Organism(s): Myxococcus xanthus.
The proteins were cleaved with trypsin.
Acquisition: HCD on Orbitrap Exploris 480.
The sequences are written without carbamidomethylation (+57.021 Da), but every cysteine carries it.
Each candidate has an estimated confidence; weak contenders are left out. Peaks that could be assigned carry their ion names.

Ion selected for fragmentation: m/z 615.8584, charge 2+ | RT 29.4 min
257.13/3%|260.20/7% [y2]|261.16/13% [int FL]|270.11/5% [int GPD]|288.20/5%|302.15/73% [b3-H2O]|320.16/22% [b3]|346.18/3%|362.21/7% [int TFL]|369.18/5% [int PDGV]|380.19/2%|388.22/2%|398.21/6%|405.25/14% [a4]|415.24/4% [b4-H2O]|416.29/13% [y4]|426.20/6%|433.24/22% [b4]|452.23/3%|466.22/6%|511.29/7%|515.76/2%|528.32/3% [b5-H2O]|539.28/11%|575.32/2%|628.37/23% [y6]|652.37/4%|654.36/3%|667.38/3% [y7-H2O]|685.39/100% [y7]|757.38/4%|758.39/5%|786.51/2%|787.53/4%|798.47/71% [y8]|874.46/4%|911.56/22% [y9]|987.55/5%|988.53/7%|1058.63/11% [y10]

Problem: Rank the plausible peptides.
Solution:
1. ATFLIGPDGVLK (near certain, 99%)

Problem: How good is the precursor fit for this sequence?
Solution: Referenced to the computed m/z of 615.8583, the error is +0.2 ppm.

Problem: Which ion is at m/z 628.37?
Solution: m/z 628.37, ion y6, the last 6 residues (PDGVLK), charge 1+.